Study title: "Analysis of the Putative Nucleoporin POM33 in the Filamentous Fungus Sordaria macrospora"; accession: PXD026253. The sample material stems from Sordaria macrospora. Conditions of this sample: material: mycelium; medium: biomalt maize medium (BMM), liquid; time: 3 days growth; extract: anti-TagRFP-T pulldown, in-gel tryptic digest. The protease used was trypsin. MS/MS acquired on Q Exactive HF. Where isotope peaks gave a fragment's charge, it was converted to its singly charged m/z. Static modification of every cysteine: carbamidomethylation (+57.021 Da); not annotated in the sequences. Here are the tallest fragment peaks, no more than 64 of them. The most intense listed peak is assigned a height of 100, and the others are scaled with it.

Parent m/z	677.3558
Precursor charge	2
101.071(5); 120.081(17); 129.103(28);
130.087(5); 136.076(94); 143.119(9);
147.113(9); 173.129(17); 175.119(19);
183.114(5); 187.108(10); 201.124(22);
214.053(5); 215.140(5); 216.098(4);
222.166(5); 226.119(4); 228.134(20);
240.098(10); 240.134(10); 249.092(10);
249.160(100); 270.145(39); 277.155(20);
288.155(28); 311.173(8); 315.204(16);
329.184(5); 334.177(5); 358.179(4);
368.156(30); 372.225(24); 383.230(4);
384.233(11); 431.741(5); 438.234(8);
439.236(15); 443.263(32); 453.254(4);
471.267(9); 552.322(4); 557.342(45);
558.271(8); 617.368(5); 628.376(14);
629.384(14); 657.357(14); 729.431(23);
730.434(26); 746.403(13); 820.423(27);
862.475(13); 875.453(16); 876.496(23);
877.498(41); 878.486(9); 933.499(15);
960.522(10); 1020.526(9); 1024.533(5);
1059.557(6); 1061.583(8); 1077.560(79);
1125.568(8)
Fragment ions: 147.113: y1+ +K, 315.204: y3+ +PA, 372.225: y4+ +G, 443.263: y5+ +A, 657.357: y7+ +VD, 329.184: y7++, 820.423: y8+ +Y, 933.499: y9+ +L, 1077.560: y11+ +GS, 277.155: b2+ +YI, 334.177: b3+ +G, 129.103: y1-H2O+, 130.087: y1-NH3+, 201.124: y2-NH3+, 1059.557: y11-H2O+, 249.160: a2+, 226.119: int. AGP, 136.076: immonium Y
Hits:
1) YIGSLYVDAGPAK | 0.99
Chemical formula: C63H96N14O19
Calculated mass: 1352.6976 Da
Explained intensity: 45%
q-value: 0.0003
Protein: Zn(2)-C6 fungal-type domain-containing protein (SMACR_06700, A0A8S8ZPU2)
Taxon: Sordaria macrospora
Observed mass: 1352.697 Da